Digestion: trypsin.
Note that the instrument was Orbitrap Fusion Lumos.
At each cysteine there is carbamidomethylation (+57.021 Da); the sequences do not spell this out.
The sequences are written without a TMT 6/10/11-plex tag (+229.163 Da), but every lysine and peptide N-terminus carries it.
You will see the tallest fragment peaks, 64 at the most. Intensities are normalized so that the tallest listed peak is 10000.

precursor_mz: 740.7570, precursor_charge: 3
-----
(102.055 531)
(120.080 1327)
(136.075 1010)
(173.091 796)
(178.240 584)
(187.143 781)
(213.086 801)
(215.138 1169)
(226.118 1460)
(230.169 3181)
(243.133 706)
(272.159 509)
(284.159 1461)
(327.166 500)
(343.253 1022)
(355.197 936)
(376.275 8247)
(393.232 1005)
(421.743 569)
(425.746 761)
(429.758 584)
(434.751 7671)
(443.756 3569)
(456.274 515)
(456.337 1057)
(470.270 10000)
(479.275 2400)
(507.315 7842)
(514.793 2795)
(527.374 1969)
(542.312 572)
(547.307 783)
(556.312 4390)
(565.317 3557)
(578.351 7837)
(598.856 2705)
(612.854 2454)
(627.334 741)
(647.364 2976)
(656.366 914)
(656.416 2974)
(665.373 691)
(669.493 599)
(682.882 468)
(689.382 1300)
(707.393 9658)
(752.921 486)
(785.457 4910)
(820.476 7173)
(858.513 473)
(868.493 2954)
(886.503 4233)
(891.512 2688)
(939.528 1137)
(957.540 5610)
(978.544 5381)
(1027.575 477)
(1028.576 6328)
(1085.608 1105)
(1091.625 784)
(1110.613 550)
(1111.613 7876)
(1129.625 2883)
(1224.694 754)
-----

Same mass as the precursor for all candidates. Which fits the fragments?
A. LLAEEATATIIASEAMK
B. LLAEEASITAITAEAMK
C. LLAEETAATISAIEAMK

Option C. In terms of matched b and y ions, the counts are 15 for A, 10 for B and 17 for C.

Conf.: very high, 99%
Matched peaks: y1 at 376.275; y2 at 507.315; y3 at 578.351; y4 at 707.393; y5 at 820.476; y6 at 891.512; y7 at 978.544; y8 at 1091.625; b1 at 343.253; b2 at 456.337; b3 at 527.374; b4 at 656.416; b5 at 785.457; b6 at 886.503; b7 at 957.540; b8 at 1028.576; b9 at 1129.625; y4-18 at 689.382; b6-18 at 868.493; b7-18 at 939.528; b9-18 at 1111.613; b10-18 at 1224.694; a6 at 858.513; int TA at 173.091; int TI-28 at 187.143; int TI at 215.138; int IE at 243.133; int ISA at 272.159; imm. E at 102.055; cleaved tag at 230.169